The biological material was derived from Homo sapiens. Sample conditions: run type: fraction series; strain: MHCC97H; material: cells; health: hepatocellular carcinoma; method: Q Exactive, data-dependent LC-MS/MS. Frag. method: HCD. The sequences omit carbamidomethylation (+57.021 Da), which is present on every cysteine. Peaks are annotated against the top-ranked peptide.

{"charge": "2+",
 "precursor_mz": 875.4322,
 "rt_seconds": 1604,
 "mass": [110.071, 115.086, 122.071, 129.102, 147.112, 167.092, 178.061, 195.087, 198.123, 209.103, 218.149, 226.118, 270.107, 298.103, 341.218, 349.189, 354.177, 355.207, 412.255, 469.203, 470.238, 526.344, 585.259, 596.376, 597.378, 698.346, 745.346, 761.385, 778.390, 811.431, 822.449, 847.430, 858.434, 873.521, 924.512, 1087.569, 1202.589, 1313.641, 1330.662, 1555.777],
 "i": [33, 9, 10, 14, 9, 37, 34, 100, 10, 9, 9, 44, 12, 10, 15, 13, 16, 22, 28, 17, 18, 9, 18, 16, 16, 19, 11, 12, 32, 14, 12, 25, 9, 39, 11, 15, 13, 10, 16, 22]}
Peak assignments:
147.11  y1 +K
218.15  y2 +A
355.21  y3 +H
470.24  y4 +D
585.26  y5 +D
698.35  y6 +I
811.43  y7 +I
924.51  y8 +L
1087.57  y9 +Y
1202.59  y10 +D
1330.66  y11 +Q
1555.78  y13 +PQ
778.39  y13(2+)
195.09  b2 +GH
129.10  y1-H2O
1313.64  y11-NH3
167.09  a2
198.12  internal PQ-CO
209.10  internal HA
226.12  internal PQ
354.18  internal PQQ
469.20  internal PQQD
745.35  internal PQQDYL
110.07  imm(H)
Leading candidate: GHPQQDYLIIDDHAK
Probability correct: 0.99
Not ruled out: none found
Bond coverage: 12 of 14 | From protein: Terminal uridylyltransferase 7 (TUT7, Q5VYS8) | Protein positions: 27-41 | Species: Homo sapiens | Residues whose order the peaks leave open: G1-H2, P3-Q4